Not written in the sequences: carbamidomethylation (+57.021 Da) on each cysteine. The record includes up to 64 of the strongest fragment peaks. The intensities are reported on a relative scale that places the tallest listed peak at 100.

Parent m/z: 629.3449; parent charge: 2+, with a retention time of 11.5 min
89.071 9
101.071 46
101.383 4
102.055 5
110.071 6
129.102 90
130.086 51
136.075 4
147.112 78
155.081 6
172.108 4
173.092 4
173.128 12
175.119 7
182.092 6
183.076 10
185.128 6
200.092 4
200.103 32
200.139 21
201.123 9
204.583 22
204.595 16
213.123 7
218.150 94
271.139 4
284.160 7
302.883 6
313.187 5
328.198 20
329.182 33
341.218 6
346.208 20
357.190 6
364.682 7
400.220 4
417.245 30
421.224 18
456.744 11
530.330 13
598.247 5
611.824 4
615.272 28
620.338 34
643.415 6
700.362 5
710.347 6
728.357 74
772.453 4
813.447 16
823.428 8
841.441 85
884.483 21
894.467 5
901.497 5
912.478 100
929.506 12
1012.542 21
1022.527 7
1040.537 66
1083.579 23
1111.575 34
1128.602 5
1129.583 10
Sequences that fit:
- [Acetyl]-ASREEILAQAK (0.90)
Modifications: acetylation on the N-terminus
Chemical formula: C53H92N16O19
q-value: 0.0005
Source protein: Myosin-9 (Myh9, Q8VDD5)
Neutral mass: 1256.675 Da
Order taken from the database: A1-R3
Labelled peaks:
- 147.112: y1
- 218.150: y2
- 346.208: y3
- 417.245: y4
- 530.330: y5
- 643.415: y6
- 772.453: y7
- 901.497: y8
- 357.190: b3
- 615.272: b5
- 728.357: b6
- 364.682: b6(2+)
- 841.441: b7
- 421.224: b7(2+)
- 912.478: b8
- 456.744: b8(2+)
- 1040.537: b9
- 1111.575: b10
- 129.102: y1-H2O
- 130.086: y1-NH3
- 200.139: y2-H2O
- 201.123: y2-NH3
- 328.198: y3-H2O
- 329.182: y3-NH3
- 400.220: y4-NH3
- 183.076: b2-H2O
- 598.247: b5-NH3
- 710.347: b6-H2O
- 823.428: b7-H2O
- 894.467: b8-H2O
- 1022.527: b9-H2O
- 173.092: a2
- 700.362: a6
- 813.447: a7
- 884.483: a8
- 1012.542: a9
- 1083.579: a10
- 620.338: precursor-H2O(2+)
- 172.108: AQ-CO internal
- 185.128: LA internal
- 200.103: AQ internal
- 271.139: AQA internal
- 313.187: LAQ internal
- 101.071: imm(Q)
- 102.055: imm(E)

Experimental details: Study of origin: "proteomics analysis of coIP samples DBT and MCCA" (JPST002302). This sample is of Mus musculus origin. Experimental condition: genotype: wild type; treatment: IgG control pull-down. For digestion, trypsin was used. The instrument in this experiment was Q Exactive; ions were fragmented by HCD.